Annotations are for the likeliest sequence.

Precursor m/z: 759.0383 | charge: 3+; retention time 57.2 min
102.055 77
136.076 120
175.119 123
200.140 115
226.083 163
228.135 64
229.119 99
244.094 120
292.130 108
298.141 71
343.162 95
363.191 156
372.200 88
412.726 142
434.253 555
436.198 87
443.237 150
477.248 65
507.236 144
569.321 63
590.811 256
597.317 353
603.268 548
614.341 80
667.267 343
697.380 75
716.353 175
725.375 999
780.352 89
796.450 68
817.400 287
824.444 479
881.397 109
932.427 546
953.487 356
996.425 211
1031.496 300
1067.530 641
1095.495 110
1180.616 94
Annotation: 175.119 y1+, 436.198 y3+, 507.236 y4+, 667.267 y5+, 780.352 y6+, 881.397 y7+, 996.425 y8+, 1095.495 y9+, 434.253 b1+, 597.317 b2+, 725.375 b3+, 824.444 b4+, 953.487 b5+, 1067.530 b6+, 1180.616 b7+, 372.200 y3-CH4SO+, 443.237 y4-CH4SO+, 603.268 y5-CH4SO+, 716.353 y6-CH4SO+, 817.400 y7-CH4SO+, 932.427 y8-CH4SO+, 1031.496 y9-CH4SO+, 569.321 a2+, 697.380 a3+, 796.450 a4+, 200.140 internal QV-CO, 226.083 internal EN-H2O, 228.135 internal QV, 229.119 internal VE, 244.094 internal EN, 292.130 internal YQ, 343.162 internal VEN, 102.055 Imm-E, 136.076 Imm-Y
Proposed peptide: [iTRAQ8plex]-EYQVENIVDTLC[Carbamidomethyl]ANM[Oxidation]R (0.99)
PTMs: an iTRAQ 8-plex tag on the N-terminus, carbamidomethylation on C12 and oxidation on M15
Molecular formula: C88[13C]7H155N26[15N]O33S2
Calculated mass: 2274.0927 Da
Precursor error: +0.2 ppm
Explained intensity: 91%
Backbone bonds with an ion: 14 of 15
Protein: Cullin-associated NEDD8-dissociated protein 2 (Cand2, Q9R0L4)
Neutral mass: 2274.093 Da
Residues the ladder does not order: N14-M15

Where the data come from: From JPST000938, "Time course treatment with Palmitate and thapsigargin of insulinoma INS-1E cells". Biological source: Rattus rattus. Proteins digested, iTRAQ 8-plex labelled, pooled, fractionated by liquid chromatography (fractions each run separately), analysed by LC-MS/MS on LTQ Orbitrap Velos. Experimental condition: material: INS-1E insulinoma cells; strain: INS-1E. Cleaved with trypsin. Instrument: LTQ Orbitrap Velos (fragmentation by HCD).